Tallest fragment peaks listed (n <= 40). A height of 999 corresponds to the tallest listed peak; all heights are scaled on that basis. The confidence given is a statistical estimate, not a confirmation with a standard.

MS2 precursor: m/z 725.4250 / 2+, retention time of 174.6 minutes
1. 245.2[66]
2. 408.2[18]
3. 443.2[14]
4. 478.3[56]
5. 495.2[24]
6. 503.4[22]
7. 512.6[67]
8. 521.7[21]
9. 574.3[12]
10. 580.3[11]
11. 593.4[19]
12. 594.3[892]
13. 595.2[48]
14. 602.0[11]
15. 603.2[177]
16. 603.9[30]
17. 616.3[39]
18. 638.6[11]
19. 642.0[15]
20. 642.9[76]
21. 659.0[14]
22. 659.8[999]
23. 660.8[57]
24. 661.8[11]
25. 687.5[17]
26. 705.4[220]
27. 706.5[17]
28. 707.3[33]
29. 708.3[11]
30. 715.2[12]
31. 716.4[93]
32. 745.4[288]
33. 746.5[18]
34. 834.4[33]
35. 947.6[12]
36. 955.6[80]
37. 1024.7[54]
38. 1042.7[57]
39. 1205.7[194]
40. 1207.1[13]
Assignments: 745.4 [b5], 705.4 [y6], 1205.7 [b9], 716.4 [precursor-H2O++], 955.6 [b7], 245.2 [y2], 1042.7 [b8], 1024.7 [b8-H2O], 616.3 [b4], 834.4 [y7], 495.2 [y4], 503.4 [b3], 746.5 [b5 13C], 706.5 [y6 13C]
Peptide call: (tmt)-TTALEPLSYLL (confidence 0.99)
PTMs: a TMT 6/10/11-plex tag on the N-terminus
Theoretical neutral mass: 1448.8329 Da
Matched intensity: 31%
Bonds covered: 6 of 10
Protein: V-type proton ATPase subunit H (PAPYR_4911, A0ABQ8UIR4)
Protein positions: 78-88
Observed mass: 1448.835 Da
Order taken from the database: T1-A3, P6-L7

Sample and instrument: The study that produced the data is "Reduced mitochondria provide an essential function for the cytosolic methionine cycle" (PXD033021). Sample species: Paratrimastix pyriformis. Sample conditions: material: cells; tmt channels: differential centrifugation subcellular fractions (LOPIT). The enzyme used for digestion was trypsin. Instrument and fragmentation method: Orbitrap Fusion, CID. Fragment tolerance: 0.5 m/z.